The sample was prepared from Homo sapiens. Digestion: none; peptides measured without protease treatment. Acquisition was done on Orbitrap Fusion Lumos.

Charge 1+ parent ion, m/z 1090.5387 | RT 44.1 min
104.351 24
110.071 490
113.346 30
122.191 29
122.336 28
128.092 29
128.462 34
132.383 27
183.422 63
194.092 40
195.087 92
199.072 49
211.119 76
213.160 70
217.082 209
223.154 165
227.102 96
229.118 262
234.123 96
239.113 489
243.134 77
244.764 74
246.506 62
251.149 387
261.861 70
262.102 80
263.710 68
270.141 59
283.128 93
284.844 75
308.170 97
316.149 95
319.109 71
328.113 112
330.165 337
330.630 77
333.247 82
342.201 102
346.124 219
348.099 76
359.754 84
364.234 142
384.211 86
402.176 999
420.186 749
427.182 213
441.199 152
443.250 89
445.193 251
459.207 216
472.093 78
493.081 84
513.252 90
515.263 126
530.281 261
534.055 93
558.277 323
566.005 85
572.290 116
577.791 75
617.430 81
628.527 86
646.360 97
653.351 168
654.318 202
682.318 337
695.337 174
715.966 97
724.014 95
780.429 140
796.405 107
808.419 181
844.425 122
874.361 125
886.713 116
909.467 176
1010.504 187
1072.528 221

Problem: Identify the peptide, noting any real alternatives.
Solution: VESELLHTY - 99%

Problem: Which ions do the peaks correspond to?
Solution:
mz,ion
110.071,H immonium
229.118,b(2)
283.128,y(2)
316.149,b(3)
328.113,internal ESE-H2O
330.165,internal SEL
346.124,internal ESE
364.234,internal LLH
402.176,y(3)-H2O
420.186,y(3)
427.182,b(4)-H2O
443.250,internal SELL
445.193,b(4)
459.207,internal ESEL
515.263,y(4)-H2O
530.281,a(5)
558.277,b(5)
646.360,y(5)
653.351,b(6)-H2O
780.429,a(7)
808.419,b(7)
844.425,y(7)-H2O
909.467,b(8)
1072.528,parent-H2O

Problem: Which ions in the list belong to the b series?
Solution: b2, b3, b4, b5, b7 and b8.

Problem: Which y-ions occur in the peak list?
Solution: y2, y3 and y5.